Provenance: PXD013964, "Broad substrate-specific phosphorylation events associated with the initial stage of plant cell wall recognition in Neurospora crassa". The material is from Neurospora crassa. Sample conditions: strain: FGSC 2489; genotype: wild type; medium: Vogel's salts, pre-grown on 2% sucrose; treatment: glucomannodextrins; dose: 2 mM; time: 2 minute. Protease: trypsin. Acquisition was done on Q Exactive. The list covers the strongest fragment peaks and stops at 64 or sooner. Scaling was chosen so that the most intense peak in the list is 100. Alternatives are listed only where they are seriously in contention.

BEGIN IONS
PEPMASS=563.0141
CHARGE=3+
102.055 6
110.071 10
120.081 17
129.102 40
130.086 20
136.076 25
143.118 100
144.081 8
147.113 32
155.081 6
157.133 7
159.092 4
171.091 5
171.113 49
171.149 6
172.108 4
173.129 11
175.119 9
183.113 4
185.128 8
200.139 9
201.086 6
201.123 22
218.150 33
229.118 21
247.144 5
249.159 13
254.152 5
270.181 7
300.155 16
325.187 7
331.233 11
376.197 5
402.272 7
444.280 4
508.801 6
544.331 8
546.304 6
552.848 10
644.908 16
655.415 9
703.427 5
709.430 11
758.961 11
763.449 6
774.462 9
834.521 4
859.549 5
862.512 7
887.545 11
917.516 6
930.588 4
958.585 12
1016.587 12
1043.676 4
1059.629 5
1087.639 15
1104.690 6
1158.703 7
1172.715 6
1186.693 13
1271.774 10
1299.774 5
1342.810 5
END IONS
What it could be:
1. AVVEALPRPVPGVALAK	firm, 99%
Molecular formula: C78H135N21O20 | Precursor error: +0.7 ppm | Bonds covered: 10 of 16 | Source protein: Cullin binding protein CanA (NCU08875, V5IKW9) | Residues: 120-136 | Organism: Neurospora crassa | Measured neutral mass: 1686.020 Da | Residues the ladder does not order: A1-V2, A5-L6, P7-V10, P11-G12
Identified fragments:
y1 147.113
y2 218.150
y3 331.233
y4 402.272
y7 655.415
y11 1104.690
y11++ 552.848
y13++ 644.908
y14++ 709.430
y15++ 758.961
b2 171.113
b3 270.181
b12 1186.693
y1-H2O 129.102
y1-NH3 130.086
y2-H2O 200.139
y2-NH3 201.123
y11-NH3++ 544.331
y13-NH3 1271.774
a2 143.118
a12 1158.703
internal PG 155.081
internal AL-CO 157.133
internal AL 185.128
internal EA 201.086
internal VE 229.118
internal VPG 254.152
internal VEA 300.155
internal PGVA 325.187
imm(E) 102.055